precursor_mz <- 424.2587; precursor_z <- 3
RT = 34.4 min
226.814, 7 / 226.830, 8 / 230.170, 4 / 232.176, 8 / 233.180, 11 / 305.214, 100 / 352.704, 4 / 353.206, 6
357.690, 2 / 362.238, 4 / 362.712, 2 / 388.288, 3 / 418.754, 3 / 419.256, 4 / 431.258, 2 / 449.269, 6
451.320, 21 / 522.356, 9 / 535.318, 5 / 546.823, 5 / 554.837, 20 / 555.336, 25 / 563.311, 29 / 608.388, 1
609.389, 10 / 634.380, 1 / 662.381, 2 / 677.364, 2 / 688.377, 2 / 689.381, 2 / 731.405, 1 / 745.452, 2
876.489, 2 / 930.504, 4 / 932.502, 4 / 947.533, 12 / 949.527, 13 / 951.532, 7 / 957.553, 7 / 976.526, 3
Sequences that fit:
1. [TMTpro]-GSNVSAK[TMTpro] [99%]
PTMs: a TMTpro tag on the N-terminus and a TMTpro tag on K7
Formula: C42[13C]14H97N11[15N]4O17
Precursor mass error: +0.4 ppm
Share of listed intensity explained: 53%
Bonds covered: 6 of 6
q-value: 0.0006
Protein: Transcription termination/antitermination protein NusA (nusA, Q6MMS7)
Position in protein: 437-443
Species: Bdellovibrio bacteriovorus
Neutral mass: 1269.754 Da
Order taken from the database: none
Assigned peaks:
- y1+, 451.32
- y2+, 522.36
- y3+, 609.39
- b1+, 362.24
- b2+, 449.27
- b3+, 563.31
- b4+, 662.38
- b2-H2O+, 431.26
- b5-H2O+, 731.41
- a3+, 535.32
- a4+, 634.38
- tag ion, 305.21

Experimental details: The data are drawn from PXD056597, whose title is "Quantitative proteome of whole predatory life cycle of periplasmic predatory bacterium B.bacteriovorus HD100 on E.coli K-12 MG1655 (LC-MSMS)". The sample originates from Bdellovibrio bacteriovorus HD100. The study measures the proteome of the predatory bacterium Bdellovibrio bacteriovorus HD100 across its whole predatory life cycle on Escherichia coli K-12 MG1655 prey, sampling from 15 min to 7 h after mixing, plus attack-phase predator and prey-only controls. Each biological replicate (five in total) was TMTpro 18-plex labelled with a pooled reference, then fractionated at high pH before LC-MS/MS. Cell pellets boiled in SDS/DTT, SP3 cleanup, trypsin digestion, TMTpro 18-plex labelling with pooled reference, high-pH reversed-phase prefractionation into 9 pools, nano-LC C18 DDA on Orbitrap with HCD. Sample details: strain: HD100 and K-12 MG1655; material: cell pellet; genotype: wild type; medium: Ca/HEPES buffer. The protease used was trypsin. Instrument = Orbitrap Fusion Lumos.